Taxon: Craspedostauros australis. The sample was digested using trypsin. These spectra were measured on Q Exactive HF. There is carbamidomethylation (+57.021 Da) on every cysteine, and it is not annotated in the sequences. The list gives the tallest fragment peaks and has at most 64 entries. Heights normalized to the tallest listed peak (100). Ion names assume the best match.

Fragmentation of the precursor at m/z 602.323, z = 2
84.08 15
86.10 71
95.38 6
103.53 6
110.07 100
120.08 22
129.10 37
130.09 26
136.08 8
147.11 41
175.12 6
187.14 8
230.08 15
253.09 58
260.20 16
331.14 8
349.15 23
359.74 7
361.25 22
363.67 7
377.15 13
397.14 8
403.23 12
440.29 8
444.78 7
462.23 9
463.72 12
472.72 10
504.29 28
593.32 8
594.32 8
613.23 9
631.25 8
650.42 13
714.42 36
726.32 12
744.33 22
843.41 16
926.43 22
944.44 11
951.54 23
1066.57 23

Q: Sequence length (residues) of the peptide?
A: 11 residues long.

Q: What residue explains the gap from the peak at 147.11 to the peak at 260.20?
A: The match is leucine or isoleucine (L/I): gap 113.09, residue mass 113.08.

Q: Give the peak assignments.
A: 147.11 is y1; 260.20 is y2; 361.25 is y3; 951.54 is y9; 1066.57 is y10; 253.09 is b2; 397.14 is b4; 631.25 is b6; 744.33 is b7; 843.41 is b8; 944.44 is b9; 472.72 is b9²⁺; 129.10 is y1-H2O; 130.09 is y1-NH3; 613.23 is b6-H2O; 726.32 is b7-H2O; 363.67 is b7-H2O²⁺; 926.43 is b9-H2O; 463.72 is b9-H2O²⁺; 593.32 is precursor-H2O²⁺; 84.08 is imm K-NH3; 86.10 is imm L/I; 110.07 is imm H; 120.08 is imm F

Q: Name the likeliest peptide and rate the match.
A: HDGSFSIVTIK
Probability: 99%
Competing matches: none found

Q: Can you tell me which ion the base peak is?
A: The peak at m/z 110.07 comes from imm H, that is, the immonium ion of histidine.

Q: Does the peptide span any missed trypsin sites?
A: Zero.

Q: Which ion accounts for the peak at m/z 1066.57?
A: Identity of m/z 1066.57: y10 - the last 10 residues (DGSFSIVTIK), charge 1+.

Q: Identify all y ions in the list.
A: y1, y2, y3, y9 and y10.